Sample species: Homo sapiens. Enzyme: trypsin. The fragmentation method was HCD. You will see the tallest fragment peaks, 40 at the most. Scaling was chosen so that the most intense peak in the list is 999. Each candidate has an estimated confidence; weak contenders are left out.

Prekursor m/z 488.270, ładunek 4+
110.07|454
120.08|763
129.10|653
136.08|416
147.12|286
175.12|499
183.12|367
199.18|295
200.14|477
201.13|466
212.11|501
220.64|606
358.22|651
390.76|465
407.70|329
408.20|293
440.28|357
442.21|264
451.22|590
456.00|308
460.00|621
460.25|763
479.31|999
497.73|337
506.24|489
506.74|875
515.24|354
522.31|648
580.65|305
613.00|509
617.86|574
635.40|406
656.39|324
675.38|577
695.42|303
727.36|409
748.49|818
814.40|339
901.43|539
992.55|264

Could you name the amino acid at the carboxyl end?
R (arginine).

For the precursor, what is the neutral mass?
The neutral mass is 1949.051 Da, from (m/z − 1.00728) × 4.

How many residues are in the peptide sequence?
Residues: 17.

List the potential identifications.
LPNLKELLQSSGDN[Deamidated]HKR
Certainty: very high
Close rivals: none in contention

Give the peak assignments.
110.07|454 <H immonium>
120.08|763 <none>
129.10|653 <none>
136.08|416 <none>
147.12|286 <none>
175.12|499 <y1>
183.12|367 <none>
199.18|295 <none>
200.14|477 <none>
201.13|466 <none>
212.11|501 <none>
220.64|606 <y3++>
358.22|651 <none>
390.76|465 <none>
407.70|329 <y7++>
408.20|293 <none>
440.28|357 <y3>
442.21|264 <y8-H2O++>
451.22|590 <y8++>
456.00|308 <none>
460.00|621 <y16++++>
460.25|763 <y16++++ isotope>
479.31|999 <none>
497.73|337 <none>
506.24|489 <y9-H2O++>
506.74|875 <y9-NH3++>
515.24|354 <y9++>
522.31|648 <none>
580.65|305 <y15+++>
613.00|509 <y16+++>
617.86|574 <none>
635.40|406 <none>
656.39|324 <none>
675.38|577 <none>
695.42|303 <b6>
727.36|409 <y6>
748.49|818 <none>
814.40|339 <y7>
901.43|539 <y8>
992.55|264 <none>